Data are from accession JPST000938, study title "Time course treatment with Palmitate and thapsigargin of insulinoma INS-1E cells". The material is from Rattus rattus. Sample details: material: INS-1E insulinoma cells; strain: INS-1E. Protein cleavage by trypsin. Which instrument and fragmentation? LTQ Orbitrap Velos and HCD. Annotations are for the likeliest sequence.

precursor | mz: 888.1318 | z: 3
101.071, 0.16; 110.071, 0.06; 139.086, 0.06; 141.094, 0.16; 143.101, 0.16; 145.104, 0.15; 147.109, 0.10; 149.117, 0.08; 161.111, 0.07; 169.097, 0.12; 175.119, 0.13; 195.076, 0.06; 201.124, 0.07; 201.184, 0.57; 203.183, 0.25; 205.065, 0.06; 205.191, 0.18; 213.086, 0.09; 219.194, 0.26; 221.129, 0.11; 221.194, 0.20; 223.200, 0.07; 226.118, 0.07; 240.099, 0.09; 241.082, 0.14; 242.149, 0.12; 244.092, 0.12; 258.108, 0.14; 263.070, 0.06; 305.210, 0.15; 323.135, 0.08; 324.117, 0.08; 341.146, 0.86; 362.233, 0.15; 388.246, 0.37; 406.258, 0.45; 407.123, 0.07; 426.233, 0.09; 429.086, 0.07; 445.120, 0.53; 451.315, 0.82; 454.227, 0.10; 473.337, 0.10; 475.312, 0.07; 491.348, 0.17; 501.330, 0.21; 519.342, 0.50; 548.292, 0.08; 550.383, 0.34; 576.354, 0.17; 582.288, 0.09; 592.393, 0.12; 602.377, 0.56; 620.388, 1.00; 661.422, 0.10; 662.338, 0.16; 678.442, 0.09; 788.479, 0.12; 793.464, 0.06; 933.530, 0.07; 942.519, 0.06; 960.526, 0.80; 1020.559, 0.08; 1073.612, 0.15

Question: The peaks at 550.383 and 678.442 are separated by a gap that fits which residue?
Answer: The residue matching the gap of 128.059 is glutamine (Q), residue mass 128.059.

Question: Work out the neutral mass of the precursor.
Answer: 2661.374 Da [(m/z − 1.00728) × 3].

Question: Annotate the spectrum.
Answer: 620.388 (b3) | 341.146 (internal PAGD) | 451.315 (y1) | 960.526 (b7) | 602.377 (b3-H2O) | 519.342 (b2) | 406.258 (b1) | 550.383 (y2) | 501.330 (b2-H2O) | 491.348 (a2) | 101.071 (imm. Q) | 305.210 (cleaved tag) | 1073.612 (b8) | 258.108 (internal QE) | 244.092 (internal DQ) | 592.393 (a3) | 242.149 (internal LQ) | 169.097 (internal PA) | 788.479 (b5) | 661.422 (y3-NH3) | 454.227 (internal PAGDL) | 582.288 (internal PAGDLQ) | 240.099 (internal QE-H2O) | 678.442 (y3) | 1020.559 (y7-CH4SO) | 226.118 (internal PAG) | 407.123 (internal SGM[Oxidation]D) | 933.530 (y6-CH4SO) | 263.070 (internal M[Oxidation]D) | 793.464 (y4) | 942.519 (b7-H2O) | 205.065 (internal GM[Oxidation])

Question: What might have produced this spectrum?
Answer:
1. [iTRAQ8plex]-TLTPAGDLQETFSGM[Oxidation]DQVK[iTRAQ8plex] | 99%

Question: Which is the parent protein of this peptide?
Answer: Presequence protease, mitochondrial (Pitrm1, A0A0G2K6D5, Rattus norvegicus), residues 728 to 746.